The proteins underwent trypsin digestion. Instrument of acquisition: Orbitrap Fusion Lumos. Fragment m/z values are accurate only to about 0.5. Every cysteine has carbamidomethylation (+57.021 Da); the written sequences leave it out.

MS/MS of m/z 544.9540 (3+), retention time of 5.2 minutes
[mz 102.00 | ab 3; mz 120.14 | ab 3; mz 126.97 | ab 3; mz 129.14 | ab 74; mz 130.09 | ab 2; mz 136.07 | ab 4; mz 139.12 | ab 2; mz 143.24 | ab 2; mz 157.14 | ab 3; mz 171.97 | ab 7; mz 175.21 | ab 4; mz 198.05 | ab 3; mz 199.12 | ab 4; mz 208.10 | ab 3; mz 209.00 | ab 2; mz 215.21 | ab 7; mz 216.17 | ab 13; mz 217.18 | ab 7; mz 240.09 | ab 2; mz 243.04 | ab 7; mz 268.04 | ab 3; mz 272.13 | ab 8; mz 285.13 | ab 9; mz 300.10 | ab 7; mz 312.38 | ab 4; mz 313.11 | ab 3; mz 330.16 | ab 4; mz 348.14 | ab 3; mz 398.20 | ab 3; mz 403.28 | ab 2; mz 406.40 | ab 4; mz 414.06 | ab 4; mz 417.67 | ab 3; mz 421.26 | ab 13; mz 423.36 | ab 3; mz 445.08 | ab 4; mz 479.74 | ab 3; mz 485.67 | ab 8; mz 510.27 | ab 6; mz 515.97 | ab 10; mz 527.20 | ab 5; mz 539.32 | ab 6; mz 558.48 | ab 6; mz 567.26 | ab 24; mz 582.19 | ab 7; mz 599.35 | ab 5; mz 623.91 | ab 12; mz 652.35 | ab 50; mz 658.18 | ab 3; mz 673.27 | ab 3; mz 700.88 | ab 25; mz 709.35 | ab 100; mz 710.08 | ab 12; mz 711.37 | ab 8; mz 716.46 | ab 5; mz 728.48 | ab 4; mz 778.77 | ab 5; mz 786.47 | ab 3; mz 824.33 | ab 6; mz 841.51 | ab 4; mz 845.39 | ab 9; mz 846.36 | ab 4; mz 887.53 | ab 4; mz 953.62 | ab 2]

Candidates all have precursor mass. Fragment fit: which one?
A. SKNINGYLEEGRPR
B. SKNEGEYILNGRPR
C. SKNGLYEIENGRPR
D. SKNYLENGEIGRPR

Answer: C, SKNGLYEIENGRPR.

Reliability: 99%
Marked peaks:
y12(2+): 709.35
y11(2+): 652.35
y9(2+): 567.26
y7(2+): 421.26
b2: 216.17
y10(2+): 623.91
y13(3+): 515.97
y2: 272.13
y5: 599.35
y1: 175.21
y6: 728.48
Imm-Y: 136.07
y7: 841.51
b2-NH3: 199.12
b3: 330.16